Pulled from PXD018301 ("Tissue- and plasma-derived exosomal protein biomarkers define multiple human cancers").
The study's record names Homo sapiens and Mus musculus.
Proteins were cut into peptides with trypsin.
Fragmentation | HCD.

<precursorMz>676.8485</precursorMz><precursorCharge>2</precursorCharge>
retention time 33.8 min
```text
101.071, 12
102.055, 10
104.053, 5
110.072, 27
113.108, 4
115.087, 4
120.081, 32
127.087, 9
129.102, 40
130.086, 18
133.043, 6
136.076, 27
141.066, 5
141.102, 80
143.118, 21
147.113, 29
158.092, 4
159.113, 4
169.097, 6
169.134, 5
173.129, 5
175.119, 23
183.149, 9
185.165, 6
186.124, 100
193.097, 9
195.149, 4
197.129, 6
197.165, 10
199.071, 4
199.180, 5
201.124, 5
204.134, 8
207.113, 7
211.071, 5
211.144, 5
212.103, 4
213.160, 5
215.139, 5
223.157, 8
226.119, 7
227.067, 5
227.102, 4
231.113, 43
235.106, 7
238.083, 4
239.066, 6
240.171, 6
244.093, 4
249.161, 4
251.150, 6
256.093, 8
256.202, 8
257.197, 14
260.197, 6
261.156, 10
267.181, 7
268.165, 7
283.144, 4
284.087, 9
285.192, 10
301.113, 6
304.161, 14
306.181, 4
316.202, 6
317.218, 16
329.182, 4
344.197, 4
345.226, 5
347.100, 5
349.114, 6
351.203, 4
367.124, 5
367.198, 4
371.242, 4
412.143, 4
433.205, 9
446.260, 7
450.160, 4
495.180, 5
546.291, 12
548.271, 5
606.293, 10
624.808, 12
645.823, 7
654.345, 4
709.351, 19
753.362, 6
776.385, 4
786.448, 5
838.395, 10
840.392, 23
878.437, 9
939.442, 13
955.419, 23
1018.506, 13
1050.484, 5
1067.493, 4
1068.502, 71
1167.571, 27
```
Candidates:
* [Carbamidomethyl]-KVLDSFC[Carbamidomethyl]EGLK	65%
* K[Carbamidomethyl]VLDSFC[Carbamidomethyl]EGLK	25%
From protein: Hemoglobin fetal subunit beta (P02081)
Organism: Bos taurus
Observed mass: 1351.682 Da
Interpreted peaks (top candidate): {"102.055": "immonium E", "120.081": "immonium F", "129.102": "y1-H2O", "130.086": "y1-NH3", "133.043": "immonium C(cam)", "147.113": "y1", "186.124": "b1", "257.197": "a2", "260.197": "y2", "267.181": "b2-H2O", "268.165": "b2-NH3", "285.192": "b2", "317.218": "y3", "347.100": "int. C[Carbamidomethyl]EG", "446.260": "y4", "606.293": "y5", "753.362": "y6", "840.392": "y7", "955.419": "y8", "1050.484": "y9-H2O", "1068.502": "y9", "1167.571": "y10"}